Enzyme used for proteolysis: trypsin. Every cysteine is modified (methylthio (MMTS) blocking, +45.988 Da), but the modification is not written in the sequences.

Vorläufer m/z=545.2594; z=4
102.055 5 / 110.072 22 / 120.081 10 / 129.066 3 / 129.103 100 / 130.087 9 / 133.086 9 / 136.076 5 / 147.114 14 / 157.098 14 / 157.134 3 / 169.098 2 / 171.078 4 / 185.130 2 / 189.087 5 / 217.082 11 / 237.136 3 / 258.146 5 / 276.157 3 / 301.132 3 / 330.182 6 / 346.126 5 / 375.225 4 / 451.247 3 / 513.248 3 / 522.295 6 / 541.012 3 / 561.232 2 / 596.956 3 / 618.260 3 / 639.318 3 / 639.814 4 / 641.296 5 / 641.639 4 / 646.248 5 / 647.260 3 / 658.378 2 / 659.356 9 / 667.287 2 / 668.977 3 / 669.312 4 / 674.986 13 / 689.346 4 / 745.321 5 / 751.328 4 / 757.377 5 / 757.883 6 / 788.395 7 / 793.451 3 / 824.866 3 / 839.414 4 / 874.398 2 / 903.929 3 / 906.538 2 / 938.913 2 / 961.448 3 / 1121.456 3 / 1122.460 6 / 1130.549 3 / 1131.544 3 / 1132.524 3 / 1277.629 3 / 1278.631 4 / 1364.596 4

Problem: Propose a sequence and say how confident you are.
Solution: GVTDEYHVFNDLEHFVEK
Confidence: 99%

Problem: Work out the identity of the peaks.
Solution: imm E at 102.055; imm H at 110.072; imm F at 120.081; a2 at 129.103; y1-NH3 at 130.087; imm Y at 136.076; y1 at 147.114; b2 at 157.098; TD-CO internal at 189.087; TD internal at 217.082; HV internal at 237.136; b3 at 258.146; y2 at 276.157; YH internal at 301.132; y5++ at 330.182; TDE internal at 346.126; y3 at 375.225; y7++ at 451.247; EHFV internal at 513.248; y4 at 522.295; precursor-NH3++++ at 541.012; y10++ at 639.318; y10++ isotope at 639.814; b6-H2O at 647.260; y5 at 659.356; b13-H2O++ at 751.328; y12++ at 757.377; y12++ isotope at 757.883; y6 at 788.395; y9 at 1130.549; y9 isotope at 1131.544; y10 at 1277.629; y10 isotope at 1278.631

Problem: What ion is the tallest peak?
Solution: Ion: a2. m/z: 129.103. Corresponds to the first 2 residues (GV), charge 1+, minus CO.